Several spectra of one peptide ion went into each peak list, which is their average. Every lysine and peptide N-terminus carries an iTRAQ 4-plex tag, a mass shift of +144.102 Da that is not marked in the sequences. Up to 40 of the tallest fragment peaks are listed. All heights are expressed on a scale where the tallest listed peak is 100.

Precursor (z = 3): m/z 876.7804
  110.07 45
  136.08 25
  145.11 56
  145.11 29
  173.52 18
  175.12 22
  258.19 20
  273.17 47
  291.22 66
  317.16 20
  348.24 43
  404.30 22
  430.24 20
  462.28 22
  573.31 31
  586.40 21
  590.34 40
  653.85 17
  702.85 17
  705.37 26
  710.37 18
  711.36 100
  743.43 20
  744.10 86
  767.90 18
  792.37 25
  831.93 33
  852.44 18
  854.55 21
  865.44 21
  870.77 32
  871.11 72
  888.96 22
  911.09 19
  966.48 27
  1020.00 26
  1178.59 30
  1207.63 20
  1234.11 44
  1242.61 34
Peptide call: QFNEELEKDIQNFDQNGK
Conf.: 99%
PTMs: only the fixed ones
Calculated mass: 2627.3193 Da
Peak labels: 145.11 = cleaved tag, 273.17 = b1, 291.22 = y1, 348.24 = y2, 462.28 = y3, 573.31 = y4-17, 590.34 = y4, 653.85 = b8(2+), 702.85 = b9-17(2+), 705.37 = y5, 711.36 = b9(2+), 767.90 = b10(2+), 792.37 = b5, 831.93 = b11(2+), 852.44 = y6, 870.77 = precursor-18(3+), 871.11 = precursor-17(3+), 888.96 = b12(2+), 966.48 = y7, 1020.00 = b14(2+), 1178.59 = y17(2+), 1207.63 = y9

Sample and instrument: Taxonomy: Plasmodium falciparum. The method of fragmentation was HCD.